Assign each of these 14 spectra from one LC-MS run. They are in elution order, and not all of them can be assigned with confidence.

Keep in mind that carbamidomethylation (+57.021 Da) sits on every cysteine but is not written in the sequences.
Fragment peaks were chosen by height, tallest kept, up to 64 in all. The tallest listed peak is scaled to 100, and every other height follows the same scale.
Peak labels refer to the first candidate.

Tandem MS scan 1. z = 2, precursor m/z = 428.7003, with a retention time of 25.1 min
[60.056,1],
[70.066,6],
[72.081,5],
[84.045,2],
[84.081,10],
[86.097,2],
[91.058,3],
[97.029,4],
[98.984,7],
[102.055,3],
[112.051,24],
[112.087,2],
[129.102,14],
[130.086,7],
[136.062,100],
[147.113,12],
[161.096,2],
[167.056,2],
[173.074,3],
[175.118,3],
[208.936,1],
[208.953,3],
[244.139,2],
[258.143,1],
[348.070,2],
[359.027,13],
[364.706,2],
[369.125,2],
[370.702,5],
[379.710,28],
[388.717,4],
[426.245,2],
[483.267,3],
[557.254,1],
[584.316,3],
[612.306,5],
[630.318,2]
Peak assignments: 84.045 -> imm. E-H2O, 84.081 -> imm. K-NH3, 86.097 -> imm. L/I, 102.055 -> imm. E, 112.087 -> imm. R-NH3, 129.102 -> y1-H2O, 130.086 -> y1-NH3, 147.113 -> y1, 258.143 -> y2-H2O, 379.710 -> precursor-H3PO4 2+, 426.245 -> b4-H3PO4, 483.267 -> b5-H3PO4, 612.306 -> b6-H3PO4
Shortlist:
1. RS[Phospho]SLGEK (uncertain)
2. RSS[Phospho]LGEK (uncertain)
Same sequence; the site is what is uncertain.
Observed mass: 855.386 Da

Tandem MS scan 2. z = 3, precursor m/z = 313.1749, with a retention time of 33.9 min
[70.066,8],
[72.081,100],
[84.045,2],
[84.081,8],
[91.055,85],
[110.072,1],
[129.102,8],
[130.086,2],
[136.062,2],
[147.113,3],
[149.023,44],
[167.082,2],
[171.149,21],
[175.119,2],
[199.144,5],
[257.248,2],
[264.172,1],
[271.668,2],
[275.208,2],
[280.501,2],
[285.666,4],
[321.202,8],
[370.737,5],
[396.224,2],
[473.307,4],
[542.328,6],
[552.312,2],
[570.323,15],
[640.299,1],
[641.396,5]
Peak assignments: 70.066 -> imm. P, 72.081 -> imm. V, 84.081 -> imm. K-NH3, 129.102 -> y1-H2O, 130.086 -> y1-NH3, 147.113 -> y1, 171.149 -> a2, 199.144 -> b2, 271.668 -> y5-H3PO4 2+, 275.208 -> y2, 321.202 -> y6-H3PO4 2+, 370.737 -> y7-H3PO4 2+, 473.307 -> y4, 542.328 -> y5-H3PO4, 640.299 -> y5, 641.396 -> y6-H3PO4
Shortlist:
1. VVVS[Phospho]PTKK (secure)
Calculated monoisotopic mass: 936.5045 Da
Mass error: -1.8 ppm
Share of listed intensity explained: 53%
Observed mass: 936.503 Da

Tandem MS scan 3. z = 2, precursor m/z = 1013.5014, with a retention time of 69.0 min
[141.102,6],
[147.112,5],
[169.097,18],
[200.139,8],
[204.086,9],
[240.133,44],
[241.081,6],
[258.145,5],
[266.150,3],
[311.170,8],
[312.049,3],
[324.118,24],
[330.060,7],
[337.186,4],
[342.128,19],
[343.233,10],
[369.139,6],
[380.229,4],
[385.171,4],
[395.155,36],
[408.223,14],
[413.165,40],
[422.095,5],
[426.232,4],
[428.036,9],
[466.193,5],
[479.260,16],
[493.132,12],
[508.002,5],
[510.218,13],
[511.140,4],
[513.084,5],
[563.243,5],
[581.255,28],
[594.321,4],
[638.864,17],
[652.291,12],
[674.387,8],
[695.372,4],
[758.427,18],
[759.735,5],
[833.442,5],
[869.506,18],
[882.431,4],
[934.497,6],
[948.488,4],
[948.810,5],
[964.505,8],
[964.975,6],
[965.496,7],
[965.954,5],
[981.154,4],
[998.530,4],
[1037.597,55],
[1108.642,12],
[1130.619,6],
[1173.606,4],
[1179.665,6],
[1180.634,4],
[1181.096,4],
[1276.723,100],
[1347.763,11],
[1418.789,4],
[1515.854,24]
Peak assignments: 141.102 -> int AP-CO, 147.112 -> y1, 169.097 -> int AP, 240.133 -> int APA, 241.081 -> b2-H3PO4, 258.145 -> int EK, 266.150 -> int PAP, 311.170 -> int APAA, 337.186 -> int PAAP, 342.128 -> b3-H3PO4, 343.233 -> y3, 408.223 -> int PAAPA, 413.165 -> b4-H3PO4, 422.095 -> b3-H2O, 426.232 -> int PAEK, 479.260 -> int PAAPAA, 493.132 -> b4-H2O, 510.218 -> b5-H3PO4, 511.140 -> b4, 581.255 -> b6-H3PO4, 594.321 -> int PAPAEK, 638.864 -> y13 2+, 652.291 -> b7-H3PO4, 674.387 -> y14 2+, 758.427 -> y16 2+, 869.506 -> y8, 964.505 -> precursor-H3PO4 2+, 1037.597 -> y10, 1108.642 -> y11, 1179.665 -> y12, 1276.723 -> y13, 1347.763 -> y14, 1418.789 -> y15, 1515.854 -> y16
Shortlist:
1. [Acetyl]-S[Phospho]ETAPAAPAAPAPAEKTPVK (secure)
Calculated monoisotopic mass: 2024.9820 Da
Mass error: +3.1 ppm
Share of listed intensity explained: 73%
Observed mass: 2024.988 Da

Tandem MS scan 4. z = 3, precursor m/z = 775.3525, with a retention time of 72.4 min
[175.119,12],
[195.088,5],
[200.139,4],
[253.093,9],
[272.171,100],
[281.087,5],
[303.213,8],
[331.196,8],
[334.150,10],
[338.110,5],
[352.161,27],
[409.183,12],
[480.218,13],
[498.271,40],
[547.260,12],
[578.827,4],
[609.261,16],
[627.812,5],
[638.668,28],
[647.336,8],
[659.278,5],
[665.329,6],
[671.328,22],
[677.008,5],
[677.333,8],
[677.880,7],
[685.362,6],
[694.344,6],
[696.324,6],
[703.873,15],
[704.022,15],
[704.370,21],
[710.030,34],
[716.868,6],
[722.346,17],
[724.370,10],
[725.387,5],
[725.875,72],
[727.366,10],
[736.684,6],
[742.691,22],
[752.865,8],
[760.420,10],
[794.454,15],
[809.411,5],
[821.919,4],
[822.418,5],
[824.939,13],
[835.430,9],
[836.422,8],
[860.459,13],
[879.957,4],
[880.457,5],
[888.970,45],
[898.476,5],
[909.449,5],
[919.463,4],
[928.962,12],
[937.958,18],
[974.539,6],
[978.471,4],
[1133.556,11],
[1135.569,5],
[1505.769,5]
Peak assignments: 175.119 -> y1, 195.088 -> int HG, 253.093 -> int DH, 272.171 -> y2, 334.150 -> b3-H2O, 338.110 -> int VAS[Phospho], 352.161 -> b3, 409.183 -> b4, 480.218 -> b5, 498.271 -> y10-H3PO4 2+, 547.260 -> y10 2+, 609.261 -> b6, 685.362 -> y7-H3PO4, 696.324 -> y13-H3PO4 2+, 722.346 -> b7, 742.691 -> precursor-H3PO4 3+, 752.865 -> y14-H3PO4 2+, 835.430 -> b8, 898.476 -> y9-H3PO4, 909.449 -> y17-H3PO4 2+, 937.958 -> y18-H3PO4 2+, 1133.556 -> b11-H3PO4
Shortlist:
1. VDHGAEIITQS[Phospho]PGRSSVAS[Phospho]PR (favoured)
2. VDHGAEIITQS[Phospho]PGRSS[Phospho]VASPR (outside chance)
3. VDHGAEIITQS[Phospho]PGRS[Phospho]SVASPR (outside chance)
4. VDHGAEIIT[Phospho]QSPGRSSVAS[Phospho]PR (outside chance)
Same sequence; the site is what is uncertain.
Observed mass: 2323.036 Da

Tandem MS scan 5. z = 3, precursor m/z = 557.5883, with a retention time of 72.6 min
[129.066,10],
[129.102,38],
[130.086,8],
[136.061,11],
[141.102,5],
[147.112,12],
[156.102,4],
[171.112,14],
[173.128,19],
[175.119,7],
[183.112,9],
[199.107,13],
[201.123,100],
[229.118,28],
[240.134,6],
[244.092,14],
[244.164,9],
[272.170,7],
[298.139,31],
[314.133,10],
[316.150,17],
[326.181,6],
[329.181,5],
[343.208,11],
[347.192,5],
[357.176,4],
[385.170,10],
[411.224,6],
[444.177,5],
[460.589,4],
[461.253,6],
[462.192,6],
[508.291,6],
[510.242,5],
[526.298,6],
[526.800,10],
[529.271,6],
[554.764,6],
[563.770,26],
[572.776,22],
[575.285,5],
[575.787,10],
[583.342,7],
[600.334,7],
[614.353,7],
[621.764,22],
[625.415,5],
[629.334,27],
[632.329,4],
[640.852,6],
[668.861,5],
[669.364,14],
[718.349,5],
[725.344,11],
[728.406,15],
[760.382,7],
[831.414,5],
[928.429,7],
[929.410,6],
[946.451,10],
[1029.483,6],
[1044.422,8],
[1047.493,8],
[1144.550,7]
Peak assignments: 129.102 -> y1-H2O, 130.086 -> y1-NH3, 147.112 -> y1, 171.112 -> int PT-CO, 199.107 -> int PT, 201.123 -> a2, 229.118 -> b2, 298.139 -> b3-H2O, 314.133 -> int PTD, 316.150 -> b3, 329.181 -> y3-H2O, 347.192 -> y3, 385.170 -> int PTDA, 411.224 -> b4-H2O, 572.776 -> y11-H3PO4 2+, 621.764 -> y11 2+, 760.382 -> y7-H3PO4, 831.414 -> y8-H3PO4, 946.451 -> y9-H3PO4, 1044.422 -> y9, 1047.493 -> y10-H3PO4, 1144.550 -> y11-H3PO4
Shortlist:
1. DLSIPTDAS[Phospho]SEKAEK (uncertain)
2. DLSIPTDASS[Phospho]EKAEK (uncertain)
Same sequence; the site is what is uncertain.
Observed mass: 1669.743 Da

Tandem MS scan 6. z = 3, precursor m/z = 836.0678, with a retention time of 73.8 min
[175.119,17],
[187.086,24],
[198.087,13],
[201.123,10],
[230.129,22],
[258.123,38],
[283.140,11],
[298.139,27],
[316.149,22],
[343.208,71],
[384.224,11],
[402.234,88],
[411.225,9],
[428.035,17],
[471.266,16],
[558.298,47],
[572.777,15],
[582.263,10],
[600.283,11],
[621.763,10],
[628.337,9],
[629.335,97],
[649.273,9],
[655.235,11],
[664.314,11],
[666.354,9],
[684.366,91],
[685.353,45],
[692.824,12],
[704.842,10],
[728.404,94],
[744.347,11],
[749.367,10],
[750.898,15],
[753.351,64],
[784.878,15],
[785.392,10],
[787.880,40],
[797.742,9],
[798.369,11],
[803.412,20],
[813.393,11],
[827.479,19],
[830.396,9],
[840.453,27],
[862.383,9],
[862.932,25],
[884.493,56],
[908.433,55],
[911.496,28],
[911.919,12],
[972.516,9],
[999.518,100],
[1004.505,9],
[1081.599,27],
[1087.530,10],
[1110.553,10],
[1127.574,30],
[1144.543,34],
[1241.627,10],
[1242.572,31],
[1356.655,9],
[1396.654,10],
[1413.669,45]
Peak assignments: 198.087 -> b3-H2O, 283.140 -> int PGQ, 384.224 -> y4-H2O, 402.234 -> y4, 600.283 -> b14-H3PO4 2+, 649.273 -> b14 2+, 664.314 -> b15-H3PO4 2+, 666.354 -> y7-H2O, 684.366 -> y7, 692.824 -> b16-H3PO4 2+, 749.367 -> b17-H3PO4 2+, 750.898 -> y16 2+, 784.878 -> b18-H3PO4 2+, 803.412 -> precursor-H3PO4 3+, 813.393 -> b19-H3PO4 2+, 830.396 -> precursor-NH3 3+, 840.453 -> y9, 862.383 -> b19 2+, 862.932 -> b20-H3PO4 2+, 908.433 -> b11-H3PO4, 911.496 -> y10, 911.919 -> b20 2+, 1081.599 -> y12
Shortlist:
1. GSAGQAGRPGS[Phospho]PGHQGLAGVPGQPGTK (favoured)
2. GS[Phospho]AGQAGRPGSPGHQGLAGVPGQPGTK (outside chance)
Same sequence; the site is what is uncertain.
Observed mass: 2505.182 Da

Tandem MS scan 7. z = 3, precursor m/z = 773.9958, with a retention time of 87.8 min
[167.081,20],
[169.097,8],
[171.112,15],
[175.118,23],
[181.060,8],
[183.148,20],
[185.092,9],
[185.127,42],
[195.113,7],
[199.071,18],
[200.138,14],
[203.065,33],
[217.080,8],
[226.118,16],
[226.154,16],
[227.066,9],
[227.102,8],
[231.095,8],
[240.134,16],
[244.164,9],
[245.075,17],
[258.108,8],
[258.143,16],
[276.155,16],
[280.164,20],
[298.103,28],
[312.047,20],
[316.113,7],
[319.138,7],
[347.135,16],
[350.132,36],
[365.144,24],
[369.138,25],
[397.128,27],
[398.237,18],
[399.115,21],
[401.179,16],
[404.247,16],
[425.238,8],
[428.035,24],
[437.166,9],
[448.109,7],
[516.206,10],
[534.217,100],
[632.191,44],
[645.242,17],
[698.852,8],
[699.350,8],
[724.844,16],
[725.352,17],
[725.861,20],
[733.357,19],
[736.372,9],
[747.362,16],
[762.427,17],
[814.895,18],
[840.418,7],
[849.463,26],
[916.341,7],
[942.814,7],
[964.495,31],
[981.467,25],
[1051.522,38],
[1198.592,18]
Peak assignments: 199.071 -> b2-H2O, 217.080 -> b2, 258.143 -> y2-H2O, 276.155 -> y2, 350.132 -> int FSD, 404.247 -> y3, 425.238 -> y8 2+, 437.166 -> int FSDS, 698.852 -> y13 2+, 699.350 -> y13 2+ isotope, 733.357 -> y14-H3PO4 2+, 762.427 -> y7, 814.895 -> y15-H3PO4 2+, 849.463 -> y8, 964.495 -> y9, 1051.522 -> y10, 1198.592 -> y11
Shortlist:
1. ESS[Phospho]PLYS[Phospho]PTFSDSTSAVKEK (probable)
2. ES[Phospho]SPLYS[Phospho]PTFSDSTSAVKEK (outside chance)
Same sequence; the site is what is uncertain.
Calculated monoisotopic mass: 2318.9597 Da
Mass error: +2.5 ppm
Share of listed intensity explained: 27%
Observed mass: 2318.966 Da

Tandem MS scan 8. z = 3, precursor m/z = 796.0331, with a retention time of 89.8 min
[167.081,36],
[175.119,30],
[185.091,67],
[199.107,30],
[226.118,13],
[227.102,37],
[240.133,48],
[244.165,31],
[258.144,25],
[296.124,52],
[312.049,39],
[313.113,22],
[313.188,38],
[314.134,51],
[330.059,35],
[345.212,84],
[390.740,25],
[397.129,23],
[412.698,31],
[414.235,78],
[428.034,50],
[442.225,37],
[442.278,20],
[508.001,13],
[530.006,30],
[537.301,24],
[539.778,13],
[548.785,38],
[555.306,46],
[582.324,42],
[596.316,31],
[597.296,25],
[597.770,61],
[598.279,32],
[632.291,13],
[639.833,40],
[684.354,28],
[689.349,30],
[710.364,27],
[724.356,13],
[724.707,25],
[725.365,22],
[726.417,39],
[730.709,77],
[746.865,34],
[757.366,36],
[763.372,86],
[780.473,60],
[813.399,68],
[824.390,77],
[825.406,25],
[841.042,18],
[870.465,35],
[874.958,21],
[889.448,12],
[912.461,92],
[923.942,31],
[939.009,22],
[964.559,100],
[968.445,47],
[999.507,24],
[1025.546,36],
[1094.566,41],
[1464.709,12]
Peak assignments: 167.081 -> b2-H2O, 185.091 -> b2, 199.107 -> int PT, 227.102 -> int PE, 240.133 -> int EK-H2O, 258.144 -> int EK, 296.124 -> b3-H2O, 313.188 -> int PSK, 314.134 -> b3, 345.212 -> y3, 412.698 -> y7 2+, 414.235 -> y4-H3PO4, 442.225 -> b4, 537.301 -> b5-H2O, 548.785 -> y11-H3PO4 2+, 555.306 -> b5, 596.316 -> b11-H3PO4 2+, 597.770 -> y11 2+, 632.291 -> y12-H3PO4 2+, 684.354 -> b6, 689.349 -> b13-H3PO4 2+, 726.417 -> y7-H3PO4, 763.372 -> precursor-H3PO4 3+, 813.399 -> b7, 824.390 -> y7, 870.465 -> y9-H3PO4, 912.461 -> b8, 923.942 -> y17-H3PO4 2+, 968.445 -> y9, 999.507 -> y10-H3PO4, 1025.546 -> b9, 1094.566 -> b10-H3PO4, 1464.709 -> b14-H3PO4
Shortlist:
1. SPEKIEEVLS[Phospho]PEGSPSKS[Phospho]PTK (probable)
Calculated monoisotopic mass: 2385.0754 Da
Mass error: +0.9 ppm
Share of listed intensity explained: 60%
Observed mass: 2385.077 Da

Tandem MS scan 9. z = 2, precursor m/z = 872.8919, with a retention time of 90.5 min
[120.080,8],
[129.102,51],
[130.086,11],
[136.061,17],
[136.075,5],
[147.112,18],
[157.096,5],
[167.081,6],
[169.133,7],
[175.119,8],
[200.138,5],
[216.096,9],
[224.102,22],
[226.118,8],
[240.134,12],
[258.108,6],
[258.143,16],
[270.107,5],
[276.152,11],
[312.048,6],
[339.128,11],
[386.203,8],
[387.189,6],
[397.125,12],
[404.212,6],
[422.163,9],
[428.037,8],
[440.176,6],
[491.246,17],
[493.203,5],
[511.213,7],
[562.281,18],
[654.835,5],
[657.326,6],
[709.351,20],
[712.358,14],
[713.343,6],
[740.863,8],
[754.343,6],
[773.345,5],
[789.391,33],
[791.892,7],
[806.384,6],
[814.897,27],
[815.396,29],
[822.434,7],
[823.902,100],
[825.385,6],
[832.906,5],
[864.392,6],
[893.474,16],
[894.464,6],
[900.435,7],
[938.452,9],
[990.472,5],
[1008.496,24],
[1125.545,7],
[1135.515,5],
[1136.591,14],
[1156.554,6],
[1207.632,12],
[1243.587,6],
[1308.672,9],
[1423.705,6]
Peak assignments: 120.080 -> imm. F, 129.102 -> y1-H2O, 130.086 -> y1-NH3, 147.112 -> y1, 167.081 -> b2-H3PO4, 200.138 -> int AK, 216.096 -> int SQ, 224.102 -> b3-H3PO4, 258.108 -> int QE, 258.143 -> y2-H2O, 270.107 -> int PGD, 276.152 -> y2, 339.128 -> b4-H3PO4, 386.203 -> y3-H2O, 387.189 -> y3-NH3, 404.212 -> y3, 440.176 -> b5-H3PO4, 491.246 -> y4, 511.213 -> b6-H3PO4, 562.281 -> y5, 654.835 -> y12 2+, 709.351 -> y6, 712.358 -> y13 2+, 740.863 -> y14 2+, 754.343 -> b8-H3PO4, 789.391 -> y15 2+, 822.434 -> y7, 823.902 -> precursor-H3PO4 2+, 893.474 -> y8, 938.452 -> b10-H3PO4, 990.472 -> y9-H2O, 1008.496 -> y9, 1136.591 -> y10, 1156.554 -> b12-H3PO4, 1207.632 -> y11, 1243.587 -> b13-H3PO4, 1308.672 -> y12, 1423.705 -> y13
Shortlist:
1. S[Phospho]PGDTAKDALFASQEK (secure)
Calculated monoisotopic mass: 1743.7717 Da
Mass error: -1.4 ppm
Share of listed intensity explained: 70%
Observed mass: 1743.769 Da

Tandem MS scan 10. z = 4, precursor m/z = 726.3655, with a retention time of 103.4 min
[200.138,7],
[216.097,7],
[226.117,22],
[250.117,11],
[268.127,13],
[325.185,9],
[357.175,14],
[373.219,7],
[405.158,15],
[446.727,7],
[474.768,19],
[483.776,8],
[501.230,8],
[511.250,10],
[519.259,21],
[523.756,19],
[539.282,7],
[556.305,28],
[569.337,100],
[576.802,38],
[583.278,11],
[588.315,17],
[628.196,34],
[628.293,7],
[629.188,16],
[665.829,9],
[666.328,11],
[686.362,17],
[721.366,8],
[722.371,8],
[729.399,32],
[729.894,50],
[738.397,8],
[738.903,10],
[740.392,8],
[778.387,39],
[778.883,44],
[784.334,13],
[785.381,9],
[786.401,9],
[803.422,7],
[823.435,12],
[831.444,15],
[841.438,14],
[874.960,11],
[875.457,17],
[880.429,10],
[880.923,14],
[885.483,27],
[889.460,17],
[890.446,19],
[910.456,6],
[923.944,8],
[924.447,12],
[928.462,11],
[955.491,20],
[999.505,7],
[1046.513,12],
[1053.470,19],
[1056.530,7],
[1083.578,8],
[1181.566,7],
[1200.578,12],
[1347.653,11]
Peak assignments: 200.138 -> b2, 216.097 -> int SQ, 226.117 -> int PQ, 325.185 -> int PQV, 357.175 -> int APST, 446.727 -> y7 2+, 474.768 -> y9-H3PO4 2+, 501.230 -> int PSTSQ, 519.259 -> y14 3+, 523.756 -> y9 2+, 539.282 -> b6-NH3, 556.305 -> b6, 569.337 -> y5, 665.829 -> y12 2+, 666.328 -> y12 2+ isotope, 722.371 -> b8-H2O, 729.399 -> y14-H3PO4 2+, 740.392 -> b8, 778.387 -> y14 2+, 778.883 -> y14 2+ isotope, 823.435 -> b9-H2O, 831.444 -> y16-H3PO4 2+, 841.438 -> b9, 874.960 -> y17-H3PO4 2+, 875.457 -> y17-H3PO4 2+ isotope, 880.429 -> y16 2+, 880.923 -> y16 2+ isotope, 910.456 -> b10-H2O, 923.944 -> y17 2+, 924.447 -> y17 2+ isotope, 928.462 -> b10, 1046.513 -> y9, 1056.530 -> b11, 1200.578 -> b13, 1347.653 -> b14
Shortlist:
1. KAPSTAPSTSQSGFPQVANGPRS[Phospho]PPSLR (probable)
Calculated monoisotopic mass: 2901.4134 Da
Mass error: +6.7 ppm
Share of listed intensity explained: 57%
Observed mass: 2901.433 Da

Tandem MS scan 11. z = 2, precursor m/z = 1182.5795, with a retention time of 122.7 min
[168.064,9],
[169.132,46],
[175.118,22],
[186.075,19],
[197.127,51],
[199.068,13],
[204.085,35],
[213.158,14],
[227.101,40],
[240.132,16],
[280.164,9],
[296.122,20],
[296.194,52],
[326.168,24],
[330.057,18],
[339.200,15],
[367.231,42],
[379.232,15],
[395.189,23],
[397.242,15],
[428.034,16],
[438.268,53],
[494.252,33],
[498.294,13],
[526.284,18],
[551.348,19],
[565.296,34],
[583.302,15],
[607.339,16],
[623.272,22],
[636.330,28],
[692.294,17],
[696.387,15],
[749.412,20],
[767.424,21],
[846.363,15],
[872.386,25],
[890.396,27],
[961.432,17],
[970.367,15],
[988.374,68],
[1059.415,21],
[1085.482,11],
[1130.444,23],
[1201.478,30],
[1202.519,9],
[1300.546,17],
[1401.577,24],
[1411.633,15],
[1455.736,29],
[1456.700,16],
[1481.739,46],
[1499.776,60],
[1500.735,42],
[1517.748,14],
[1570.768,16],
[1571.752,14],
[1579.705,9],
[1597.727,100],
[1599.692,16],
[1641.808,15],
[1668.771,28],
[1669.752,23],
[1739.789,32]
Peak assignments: 240.132 -> int AAP, 296.194 -> int PVV, 326.168 -> int EPV, 339.200 -> int VAAP, 367.231 -> int PVVA, 397.242 -> int PSLV, 438.268 -> int PVVAA, 526.284 -> b5, 607.339 -> b6-H2O, 623.272 -> y6, 692.294 -> y7-H3PO4, 696.387 -> b7, 749.412 -> b8-H2O, 767.424 -> b8, 890.396 -> y9-H3PO4, 961.432 -> y10-H3PO4, 970.367 -> y9-H2O, 988.374 -> y9, 1059.415 -> y10, 1130.444 -> y11, 1201.478 -> y12, 1300.546 -> y13, 1570.768 -> y17-H3PO4, 1579.705 -> y16-H2O, 1597.727 -> y16, 1641.808 -> y18-H3PO4, 1668.771 -> y17, 1739.789 -> y18
Shortlist:
1. LSEPVVAAPSLVAAAPTS[Phospho]PDHSPA (probable)
Calculated monoisotopic mass: 2363.1410 Da
Mass error: +1.5 ppm
Share of listed intensity explained: 47%
Observed mass: 2363.144 Da

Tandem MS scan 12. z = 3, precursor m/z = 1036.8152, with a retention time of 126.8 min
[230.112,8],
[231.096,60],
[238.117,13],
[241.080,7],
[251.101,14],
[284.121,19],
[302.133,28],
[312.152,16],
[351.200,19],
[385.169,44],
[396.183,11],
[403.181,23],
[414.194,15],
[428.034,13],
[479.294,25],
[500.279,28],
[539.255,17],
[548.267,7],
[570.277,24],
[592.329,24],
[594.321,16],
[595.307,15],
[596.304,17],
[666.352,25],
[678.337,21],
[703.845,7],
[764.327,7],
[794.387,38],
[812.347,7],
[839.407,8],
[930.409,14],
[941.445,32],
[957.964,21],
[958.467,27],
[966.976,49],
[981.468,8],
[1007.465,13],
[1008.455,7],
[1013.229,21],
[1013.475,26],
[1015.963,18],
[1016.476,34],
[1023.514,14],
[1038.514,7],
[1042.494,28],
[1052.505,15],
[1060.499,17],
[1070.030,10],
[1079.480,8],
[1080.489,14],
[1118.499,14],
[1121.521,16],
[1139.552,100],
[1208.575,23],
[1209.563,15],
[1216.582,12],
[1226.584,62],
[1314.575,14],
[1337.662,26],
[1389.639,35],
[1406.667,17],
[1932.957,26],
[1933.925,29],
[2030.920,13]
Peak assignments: 230.112 -> int TQ, 231.096 -> b2, 284.121 -> b3-H2O, 302.133 -> b3, 351.200 -> y3, 385.169 -> b4-H2O, 403.181 -> b4, 414.194 -> int QGLD, 479.294 -> y4, 570.277 -> y10 2+, 594.321 -> y5, 703.845 -> y13-H3PO4 2+, 839.407 -> y16-H3PO4 2+, 966.976 -> y19-H3PO4 2+, 1015.963 -> y19 2+, 1139.552 -> y10, 1337.662 -> y12, 1406.667 -> y13-H3PO4, 1932.957 -> y19-H3PO4, 2030.920 -> y19
Shortlist:
1. TEATQGLDYVPSAGTIS[Phospho]PTSSLEEDKGFK (probable)
Calculated monoisotopic mass: 3107.4224 Da
Mass error: +0.4 ppm
Share of listed intensity explained: 40%
Observed mass: 3107.424 Da

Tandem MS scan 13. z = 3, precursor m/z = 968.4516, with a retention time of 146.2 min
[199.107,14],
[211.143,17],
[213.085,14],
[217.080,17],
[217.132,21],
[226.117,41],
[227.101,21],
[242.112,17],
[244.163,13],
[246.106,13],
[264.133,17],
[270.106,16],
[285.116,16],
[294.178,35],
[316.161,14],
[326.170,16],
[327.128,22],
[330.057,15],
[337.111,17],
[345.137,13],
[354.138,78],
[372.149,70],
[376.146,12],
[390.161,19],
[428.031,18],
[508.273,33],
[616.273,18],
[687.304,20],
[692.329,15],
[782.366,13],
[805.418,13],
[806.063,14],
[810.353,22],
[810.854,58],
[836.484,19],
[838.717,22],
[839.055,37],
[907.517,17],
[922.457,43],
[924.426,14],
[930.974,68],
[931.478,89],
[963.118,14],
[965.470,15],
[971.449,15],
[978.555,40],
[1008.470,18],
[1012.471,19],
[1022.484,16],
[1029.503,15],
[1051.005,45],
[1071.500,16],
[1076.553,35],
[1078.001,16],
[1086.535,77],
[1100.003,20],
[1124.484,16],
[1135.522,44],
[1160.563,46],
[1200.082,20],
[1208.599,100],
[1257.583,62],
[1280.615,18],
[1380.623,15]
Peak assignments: 242.112 -> int GSP, 246.106 -> b3, 285.116 -> b4-H2O, 294.178 -> y2, 316.161 -> int PFA, 345.137 -> int DAAS, 372.149 -> b5-H2O, 390.161 -> b5, 508.273 -> y4, 616.273 -> b7-H2O, 687.304 -> b8-H2O, 836.484 -> y7, 907.517 -> y8, 922.457 -> y17-NH3 2+, 930.974 -> y17 2+, 931.478 -> y17 2+ isotope, 965.470 -> y18-H3PO4 2+, 978.555 -> y9, 1051.005 -> y20-H3PO4 2+, 1071.500 -> y19 2+, 1076.553 -> y10-NH3, 1086.535 -> y21-H3PO4 2+, 1100.003 -> y20 2+, 1135.522 -> y21 2+, 1208.599 -> y23-H3PO4 2+, 1257.583 -> y23 2+, 1280.615 -> y25-H3PO4 2+
Shortlist:
1. TGSGSPFAGNS[Phospho]PAREGEQDAASLKDVFK (probable)
Calculated monoisotopic mass: 2902.3134 Da
Mass error: +6.7 ppm
Share of listed intensity explained: 55%
Observed mass: 2902.333 Da

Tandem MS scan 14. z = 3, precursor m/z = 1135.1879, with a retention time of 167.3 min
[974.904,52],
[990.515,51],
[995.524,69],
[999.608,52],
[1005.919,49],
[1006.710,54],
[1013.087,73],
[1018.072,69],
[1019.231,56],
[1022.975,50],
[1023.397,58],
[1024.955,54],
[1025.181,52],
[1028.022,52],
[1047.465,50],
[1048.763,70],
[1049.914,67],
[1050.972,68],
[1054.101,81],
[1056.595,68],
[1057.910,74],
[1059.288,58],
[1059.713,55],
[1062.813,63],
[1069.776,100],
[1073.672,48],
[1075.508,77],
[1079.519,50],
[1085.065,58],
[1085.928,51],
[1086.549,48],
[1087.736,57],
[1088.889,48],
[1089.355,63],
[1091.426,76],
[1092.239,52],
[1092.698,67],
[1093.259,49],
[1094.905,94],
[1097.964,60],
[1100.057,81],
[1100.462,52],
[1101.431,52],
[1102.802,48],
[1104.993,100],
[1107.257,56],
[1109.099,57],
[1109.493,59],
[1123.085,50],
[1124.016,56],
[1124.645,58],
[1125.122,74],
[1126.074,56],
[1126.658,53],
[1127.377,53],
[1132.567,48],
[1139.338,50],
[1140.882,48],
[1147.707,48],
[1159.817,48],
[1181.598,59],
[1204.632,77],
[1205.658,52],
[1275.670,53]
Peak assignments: 990.515 -> y10, 1086.549 -> y11-NH3, 1100.462 -> b20 2+, 1204.632 -> y12, 1275.670 -> y13
Shortlist:
1. HLSNVS[Phospho]STGSIDMVDS[Phospho]PQLATLADEVSASLAK (outside chance)
2. HLSNVSS[Phospho]TGSIDMVDS[Phospho]PQLATLADEVSASLAK (outside chance)
3. HLSNVSSTGS[Phospho]IDMVDS[Phospho]PQLATLADEVSASLAK (outside chance)
4. HLS[Phospho]NVSSTGSIDMVDS[Phospho]PQLATLADEVSASLAK (outside chance)
Same sequence; the site is what is uncertain.
Observed mass: 3402.542 Da

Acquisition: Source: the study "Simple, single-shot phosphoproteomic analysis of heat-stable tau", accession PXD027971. The study covers Macaca mulatta and Rattus norvegicus. Sample conditions: material: dorsolateral prefrontal cortex; time: 28.6 years of age; age group: aged; extract: heat-stable fraction, TiO2 phosphopeptide enrichment. The peptides result from digestion with trypsin. Acquisition instrument: Q Exactive.